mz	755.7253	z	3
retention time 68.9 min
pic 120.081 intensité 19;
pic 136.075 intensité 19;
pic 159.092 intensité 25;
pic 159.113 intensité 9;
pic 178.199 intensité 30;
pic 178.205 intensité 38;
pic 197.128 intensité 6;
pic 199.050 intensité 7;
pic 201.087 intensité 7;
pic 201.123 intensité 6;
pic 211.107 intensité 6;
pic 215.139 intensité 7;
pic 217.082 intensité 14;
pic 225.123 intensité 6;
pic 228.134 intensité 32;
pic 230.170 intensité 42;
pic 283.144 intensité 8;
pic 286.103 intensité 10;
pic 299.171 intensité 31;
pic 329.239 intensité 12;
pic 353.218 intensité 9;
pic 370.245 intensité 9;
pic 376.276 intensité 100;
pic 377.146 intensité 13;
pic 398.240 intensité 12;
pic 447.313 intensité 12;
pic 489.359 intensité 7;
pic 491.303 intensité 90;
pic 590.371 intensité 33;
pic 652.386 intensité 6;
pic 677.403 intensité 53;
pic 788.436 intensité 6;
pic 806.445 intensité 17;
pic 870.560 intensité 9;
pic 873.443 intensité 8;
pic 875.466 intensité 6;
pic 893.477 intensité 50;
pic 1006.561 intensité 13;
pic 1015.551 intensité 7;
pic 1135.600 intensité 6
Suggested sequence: LNAVVNDFWAEISESVDK(tmt) (0.99)
Modified residues: a TMT 6/10/11-plex tag on K18 | Formula: C99[13C]4H158N23[15N]O33 | Theoretical neutral mass: 2264.1528 Da | Bond coverage: 12 of 17 | Protein: 26S proteasome non-ATPase regulatory subunit 1 (Psmd1, Q3TXS7) | Protein's organism: Mus musculus | Order taken from the database: L1-N2, V5-F8, W9-A10
Identified fragments:
imm(F)	120.081
imm(W)	159.092
AE internal	201.087
IS internal	201.123
b2-NH3	211.107
SE internal	217.082
b2	228.134
cleaved tag	230.170
b3	299.171
a4	370.245
y1	376.276
NDF internal	377.146
b4	398.240
y2	491.303
y3	590.371
y4	677.403
y5-H2O	788.436
y5	806.445
b8	873.443
y6-H2O	875.466
y6	893.477
y7	1006.561
y8	1135.600

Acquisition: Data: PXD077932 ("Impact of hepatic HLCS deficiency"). Source organism: Mus musculus. Experimental condition: run type: fraction series; material: liver; genotype: Hlcs floxed; time: 24 h fasted; tmt mix: eGFP-injected control and iCre-injected Hlcs liver knockout; fraction: 1. The protease used was trypsin. The mass spectrometer used was Orbitrap Fusion Lumos, with HCD as the fragmentation method.